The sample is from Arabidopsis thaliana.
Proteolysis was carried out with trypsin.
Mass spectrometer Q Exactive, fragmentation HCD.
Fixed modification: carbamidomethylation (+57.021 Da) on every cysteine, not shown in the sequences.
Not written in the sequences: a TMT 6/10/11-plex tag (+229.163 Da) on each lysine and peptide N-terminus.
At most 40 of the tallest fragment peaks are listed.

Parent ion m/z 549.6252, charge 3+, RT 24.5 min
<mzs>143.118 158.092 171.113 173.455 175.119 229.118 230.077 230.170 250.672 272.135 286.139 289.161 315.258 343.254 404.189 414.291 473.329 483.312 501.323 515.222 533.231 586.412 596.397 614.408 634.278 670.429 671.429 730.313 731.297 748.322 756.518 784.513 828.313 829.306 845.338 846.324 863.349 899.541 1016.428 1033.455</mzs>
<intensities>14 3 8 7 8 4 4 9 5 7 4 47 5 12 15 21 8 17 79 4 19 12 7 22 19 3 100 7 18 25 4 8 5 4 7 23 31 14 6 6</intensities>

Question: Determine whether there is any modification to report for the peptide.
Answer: Negative.

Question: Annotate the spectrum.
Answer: int. IG-CO 143.118, y(1)-NH3 158.092, int. IG 171.113, y(1) 175.119, int. LD 229.118, int. DN 230.077, whole tag 230.170, y(2)-NH3 272.135, int. GLD 286.139, y(2) 289.161, a(1) 315.258, b(1) 343.254, y(3) 404.189, b(2) 414.291, a(3) 473.329, b(3)-H2O 483.312, b(3) 501.323, y(4)-H2O 515.222, y(4) 533.231, a(4) 586.412, b(4)-H2O 596.397, b(4) 614.408, y(5) 634.278, b(5) 671.429, y(6)-H2O 730.313, y(6)-NH3 731.297, y(6) 748.322, a(6) 756.518, b(6) 784.513, y(7)-H2O 845.338, y(7)-NH3 846.324, y(7) 863.349, b(7) 899.541, y(9)-NH3 1016.428, y(9) 1033.455

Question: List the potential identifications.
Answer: LASIGLDNTEDNR (0.99)